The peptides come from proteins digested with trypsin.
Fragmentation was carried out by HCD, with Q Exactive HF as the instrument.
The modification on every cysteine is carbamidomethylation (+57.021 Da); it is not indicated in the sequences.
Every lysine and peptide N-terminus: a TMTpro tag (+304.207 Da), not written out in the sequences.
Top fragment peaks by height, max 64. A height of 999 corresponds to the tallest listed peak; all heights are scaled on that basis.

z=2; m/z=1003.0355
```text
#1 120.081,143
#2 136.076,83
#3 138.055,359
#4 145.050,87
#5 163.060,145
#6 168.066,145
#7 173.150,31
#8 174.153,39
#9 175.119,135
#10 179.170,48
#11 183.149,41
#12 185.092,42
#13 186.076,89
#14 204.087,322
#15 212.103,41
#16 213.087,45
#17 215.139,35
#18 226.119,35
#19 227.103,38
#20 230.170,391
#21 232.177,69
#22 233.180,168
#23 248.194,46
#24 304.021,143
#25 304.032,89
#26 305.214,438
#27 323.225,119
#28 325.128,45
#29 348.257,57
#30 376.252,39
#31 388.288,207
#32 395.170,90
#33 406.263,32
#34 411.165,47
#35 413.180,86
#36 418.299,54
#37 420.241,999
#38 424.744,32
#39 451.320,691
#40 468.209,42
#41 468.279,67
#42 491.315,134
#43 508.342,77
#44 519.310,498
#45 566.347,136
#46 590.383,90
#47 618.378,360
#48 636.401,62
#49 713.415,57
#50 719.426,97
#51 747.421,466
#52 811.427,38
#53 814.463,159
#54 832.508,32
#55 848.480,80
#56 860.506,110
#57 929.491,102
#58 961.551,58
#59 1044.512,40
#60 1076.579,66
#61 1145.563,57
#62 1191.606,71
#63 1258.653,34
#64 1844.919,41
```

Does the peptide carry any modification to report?
No modifications to list.

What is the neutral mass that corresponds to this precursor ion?
Mass (neutral) 2004.056 Da, computed as (m/z − 1.00728) × 2.

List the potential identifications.
DVVELTDDTFDK
Estimated probability: 0.99
Runners-up: none

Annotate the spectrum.
451.320	y1
566.347	y2
713.415	y3
814.463	y4
929.491	y5
1044.512	y6
1145.563	y7
1258.653	y8
420.241	b1
519.310	b2
618.378	b3
747.421	b4
860.506	b5
961.551	b6
1076.579	b7
1191.606	b8
491.315	a2
590.383	a3
719.426	a4
832.508	a5
215.139	int(LT)
120.081	F immonium
305.214	whole tag

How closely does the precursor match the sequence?
A theoretical m/z of 1003.0347 puts the error at +0.8 ppm.

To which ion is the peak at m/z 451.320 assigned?
m/z 451.320 is labelled y1, which refers to the last residue (K), charge 1+.

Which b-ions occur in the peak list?
b1, b2, b3, b4, b5, b6, b7 and b8.

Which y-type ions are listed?
y1, y2, y3, y4, y5, y6, y7 and y8.